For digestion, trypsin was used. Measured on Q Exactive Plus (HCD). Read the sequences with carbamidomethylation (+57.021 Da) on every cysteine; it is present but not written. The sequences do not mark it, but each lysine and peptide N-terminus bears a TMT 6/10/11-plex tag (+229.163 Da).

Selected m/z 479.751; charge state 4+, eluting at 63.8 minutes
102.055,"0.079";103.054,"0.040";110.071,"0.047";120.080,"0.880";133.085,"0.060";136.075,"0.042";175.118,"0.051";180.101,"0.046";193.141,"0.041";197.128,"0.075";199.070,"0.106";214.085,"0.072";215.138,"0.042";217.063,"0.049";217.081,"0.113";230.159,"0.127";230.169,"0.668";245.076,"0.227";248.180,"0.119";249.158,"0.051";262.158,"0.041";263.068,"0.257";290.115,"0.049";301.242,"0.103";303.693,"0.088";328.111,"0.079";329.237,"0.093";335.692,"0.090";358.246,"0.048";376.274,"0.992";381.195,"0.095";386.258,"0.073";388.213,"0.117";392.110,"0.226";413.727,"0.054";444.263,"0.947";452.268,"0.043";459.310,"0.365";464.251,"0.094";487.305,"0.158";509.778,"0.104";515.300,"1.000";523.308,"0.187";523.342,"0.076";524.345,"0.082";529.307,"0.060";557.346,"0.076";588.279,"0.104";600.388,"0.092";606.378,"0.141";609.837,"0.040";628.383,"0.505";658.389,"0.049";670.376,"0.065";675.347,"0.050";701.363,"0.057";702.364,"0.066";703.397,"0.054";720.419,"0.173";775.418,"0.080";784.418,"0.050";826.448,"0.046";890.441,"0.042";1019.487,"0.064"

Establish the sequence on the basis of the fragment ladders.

Precursor: m/z 479.751; charge: 4+; neutral mass: 1914.975 Da.

In the y series, reading runs from the C-terminus and begins at water plus a proton (19.018):
y1 376.274: +357.256 = K(+229.16)
y2 523.308: +147.034 = M(+15.99)
y3 670.376: +147.068 = F
y4 784.418: +114.042 = N
Interval from the last y ion to the full peptide (MH+): 1131.56 = a gap that this step does not resolve

b series, read from the N-terminus, beginning at a proton (1.007):
b1 329.237: +328.230 = V with the terminal +229.16
b2 444.263: +115.026 = D
b3 515.300: +71.037 = A
b4 628.383: +113.083 = L/I
b5 775.418: +147.035 = M(+15.99)
b6 890.441: +115.023 = D
b7 1019.487: +129.046 = E

Given the precursor mass, the b ion at 1019.487 and the y ion at 784.418 break bonds that are 113.08 apart: L/I

matched_peptide = VDALM(ox)DEINFM(ox)K; calculated_mass = 1914.984 Da. Note that the steps do not separate L from I.

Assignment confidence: 0.99
Fragment ions:
y1+ +K	376.274
y2+ +M(ox)	523.308
y2++	262.158
y3+ +F	670.376
y3++	335.692
y4+ +N	784.418
b1+ +V	329.237
b2+ +D	444.263
b3+ +A	515.300
b4+ +L	628.383
b5+ +M(ox)	775.418
b6+ +D	890.441
b7+ +E	1019.487
y2-CH4SO+	459.310
y2-CH4SO++	230.159
y3-CH4SO+	606.378
y3-CH4SO++	303.693
y4-CH4SO+	720.419
b6-CH4SO+	826.448
a1+	301.242
a3+	487.305
a4+	600.388
internal DE-CO	217.081
internal DE	245.076
internal M(ox)D	263.068
internal M(ox)DE	392.110
immonium E	102.055
immonium F	120.080
intact tag	230.169